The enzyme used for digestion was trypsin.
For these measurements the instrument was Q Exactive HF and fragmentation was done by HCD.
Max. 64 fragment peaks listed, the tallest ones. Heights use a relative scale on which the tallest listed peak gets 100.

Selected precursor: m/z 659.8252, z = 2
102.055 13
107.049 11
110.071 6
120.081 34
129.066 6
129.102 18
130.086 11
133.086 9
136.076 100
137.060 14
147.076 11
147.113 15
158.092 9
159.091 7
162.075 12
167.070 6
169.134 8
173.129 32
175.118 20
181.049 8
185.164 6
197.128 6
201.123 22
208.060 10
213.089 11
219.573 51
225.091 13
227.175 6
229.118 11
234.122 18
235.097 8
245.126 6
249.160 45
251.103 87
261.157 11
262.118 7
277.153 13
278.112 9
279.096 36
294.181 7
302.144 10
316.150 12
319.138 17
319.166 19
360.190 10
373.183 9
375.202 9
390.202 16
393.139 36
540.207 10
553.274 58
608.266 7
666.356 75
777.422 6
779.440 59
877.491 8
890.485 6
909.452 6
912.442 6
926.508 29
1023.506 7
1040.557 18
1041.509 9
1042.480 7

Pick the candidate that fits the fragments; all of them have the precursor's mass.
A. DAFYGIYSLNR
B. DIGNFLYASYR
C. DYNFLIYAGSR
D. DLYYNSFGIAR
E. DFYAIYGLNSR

C fits best.

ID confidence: confident
Fragment matches:
- y1, 175.12
- y5, 553.27
- y6, 666.36
- y7, 779.44
- y8, 926.51
- y9, 1040.56
- b2, 279.10
- b3, 393.14
- b4, 540.21
- y1-NH3, 158.09
- y2-NH3, 245.13
- y3-NH3, 302.14
- y4-NH3, 373.18
- a2, 251.10
- internal AG, 129.07
- internal LI, 227.18
- internal NF-CO, 234.12
- internal IY-CO, 249.16
- internal FL, 261.16
- internal NF, 262.12
- internal IY, 277.15
- internal YN, 278.11
- internal NFL, 375.20
- immonium F, 120.08
- immonium Y, 136.08